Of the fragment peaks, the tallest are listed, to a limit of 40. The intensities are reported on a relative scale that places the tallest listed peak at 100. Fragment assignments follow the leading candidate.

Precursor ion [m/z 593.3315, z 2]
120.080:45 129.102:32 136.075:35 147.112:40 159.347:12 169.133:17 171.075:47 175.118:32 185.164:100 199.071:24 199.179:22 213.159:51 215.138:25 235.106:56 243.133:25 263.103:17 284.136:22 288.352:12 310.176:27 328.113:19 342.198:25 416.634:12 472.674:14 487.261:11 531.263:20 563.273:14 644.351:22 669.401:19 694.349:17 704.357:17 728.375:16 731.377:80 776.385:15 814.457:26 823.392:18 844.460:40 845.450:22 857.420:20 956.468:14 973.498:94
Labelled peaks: 175.118: y1, 531.263: y4, 644.351: y5, 731.377: y6, 844.460: y7, 973.498: y8, 487.261: y8 2+, 213.159: b2, 342.198: b3, 956.468: y8-NH3, 185.164: a2, 215.138: int IE-CO, 243.133: int IE
Candidate: VIELSLNQNR (prob. 99%)
Modifications: none | Elemental formula: C50H88N16O17 | Calculated monoisotopic mass: 1184.6513 Da | Mass error: -2.4 ppm | Explained intensity: 46% | Observed mass: 1184.648 Da | Order not shown by the fragments: V1-I2, N7-N9

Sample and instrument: The origin of the sample is Caenorhabditis elegans. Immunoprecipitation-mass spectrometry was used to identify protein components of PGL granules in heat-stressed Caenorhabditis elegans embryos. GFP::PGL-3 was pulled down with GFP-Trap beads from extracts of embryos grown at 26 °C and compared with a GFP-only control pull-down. Recorded for this sample: material: embryos; treatment: heat stress (26 °C); extract: GFP-Trap immunoprecipitation. Peptides were produced with trypsin as the protease. The spectra come from Orbitrap Exploris 480, and fragmentation was by HCD.